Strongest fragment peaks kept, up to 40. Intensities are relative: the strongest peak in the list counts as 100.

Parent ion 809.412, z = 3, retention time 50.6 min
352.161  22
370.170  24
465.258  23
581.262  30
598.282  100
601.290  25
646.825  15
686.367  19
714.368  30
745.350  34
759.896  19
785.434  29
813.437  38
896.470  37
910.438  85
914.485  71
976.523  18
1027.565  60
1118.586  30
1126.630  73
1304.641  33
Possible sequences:
1) IKDEDIVTLVDQFPGQSIDFF	strong, 90%
Modifications: none; Elemental formula: C112H168N24O36; Calculated monoisotopic mass: 2425.2053 Da; Explained intensity: 67%; Backbone bonds with an ion: 7 of 20; Neutral mass: 2425.214 Da; Specificity: one end was not made by the enzyme
Annotation:
370.170  internal PGQS
598.282  internal PGQSID
601.290  b5
714.368  b6
813.437  b7
896.470  b8-H2O
910.438  y8
914.485  b8
1027.565  b9
1126.630  b10

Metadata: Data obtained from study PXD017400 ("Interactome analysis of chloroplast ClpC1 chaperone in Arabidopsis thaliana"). Derived from Arabidopsis thaliana. Conditions of this sample: material: rosette leaf, StrepTactin affinity eluate. Protein cleavage by trypsin. Data acquired on Q Exactive.